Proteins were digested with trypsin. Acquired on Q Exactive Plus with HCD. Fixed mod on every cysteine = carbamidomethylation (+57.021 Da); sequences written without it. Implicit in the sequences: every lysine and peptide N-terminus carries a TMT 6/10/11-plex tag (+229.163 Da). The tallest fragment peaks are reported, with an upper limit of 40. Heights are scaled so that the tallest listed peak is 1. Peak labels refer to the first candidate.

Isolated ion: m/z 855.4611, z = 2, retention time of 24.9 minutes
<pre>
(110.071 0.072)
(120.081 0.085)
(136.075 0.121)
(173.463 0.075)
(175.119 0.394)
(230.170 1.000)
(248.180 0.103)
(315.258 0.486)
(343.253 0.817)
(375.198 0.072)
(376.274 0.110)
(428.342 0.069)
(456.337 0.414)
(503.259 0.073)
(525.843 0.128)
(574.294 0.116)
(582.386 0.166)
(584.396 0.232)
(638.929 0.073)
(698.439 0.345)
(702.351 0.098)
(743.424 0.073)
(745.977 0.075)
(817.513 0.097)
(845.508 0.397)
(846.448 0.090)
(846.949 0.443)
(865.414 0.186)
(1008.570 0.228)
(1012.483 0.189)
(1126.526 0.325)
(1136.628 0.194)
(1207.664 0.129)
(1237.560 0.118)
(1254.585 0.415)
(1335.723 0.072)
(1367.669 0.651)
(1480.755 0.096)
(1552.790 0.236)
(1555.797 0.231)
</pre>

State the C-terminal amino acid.
Arginine, R.

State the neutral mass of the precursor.
Taking the proton mass 1.00728 off the m/z and then multiplying by 2 gives 1708.908 Da.

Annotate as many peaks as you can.
Imm-F = 120.081; Imm-Y = 136.075; y1 = 175.119; intact tag = 230.170; a1 = 315.258; b1 = 343.253; y3 = 375.198; a2 = 428.342; b2 = 456.337; y4 = 503.259; y5 = 574.294; b3 = 584.396; b4 = 698.439; y6 = 702.351; a5 = 817.513; b5 = 845.508; p-H2O++ = 846.448; p-NH3++ = 846.949; y7 = 865.414; b6 = 1008.570; y8 = 1012.483; y9 = 1126.526; b7 = 1136.628; b8 = 1207.664; y10-NH3 = 1237.560; y10 = 1254.585; b9 = 1335.723; y11 = 1367.669

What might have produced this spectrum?
IIQNFYQAQAER
Confidence: high
Other contenders: none

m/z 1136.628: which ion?
It is b7 at m/z 1136.628: the first 7 residues (IIQNFYQ), charge 1+.

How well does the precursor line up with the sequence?
A theoretical m/z of 855.4623 puts the error at -1.4 ppm.

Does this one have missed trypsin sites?
It has none.